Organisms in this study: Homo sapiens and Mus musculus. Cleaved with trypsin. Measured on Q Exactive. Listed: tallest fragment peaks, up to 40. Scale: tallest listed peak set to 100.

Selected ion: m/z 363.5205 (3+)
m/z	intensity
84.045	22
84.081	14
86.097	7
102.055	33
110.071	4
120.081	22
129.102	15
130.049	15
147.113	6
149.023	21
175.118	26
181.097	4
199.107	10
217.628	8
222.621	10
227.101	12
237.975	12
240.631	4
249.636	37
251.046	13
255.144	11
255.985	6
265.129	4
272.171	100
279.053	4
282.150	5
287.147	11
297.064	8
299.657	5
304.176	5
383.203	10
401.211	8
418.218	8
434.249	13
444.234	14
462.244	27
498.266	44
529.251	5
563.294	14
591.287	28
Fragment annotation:
y2	272.171
y4	498.266
y4^2+	249.636
immonium E	102.055
b5	591.287
b4	462.244
y1	175.118
immonium F	120.081
immonium E-H2O	84.045
a5	563.294
b4-H2O	444.234
a4	434.249
EP internal	227.101
b2-NH3	287.147
y2-NH3	255.144
EP-CO internal	199.107
y3-H2O	383.203
b4-H2O^2+	222.621
y3	401.211
b2	304.176
y4-H2O^2+	240.631
Possible peptides: {"FRGTEPEPR": "confident"}
Elemental formula: C47H73N15O15; Mass error: -1.3 ppm; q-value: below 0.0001; From protein: 3-mercaptopyruvate sulfurtransferase (MPST, P25325); Taxon: Homo sapiens; Observed mass: 1087.540 Da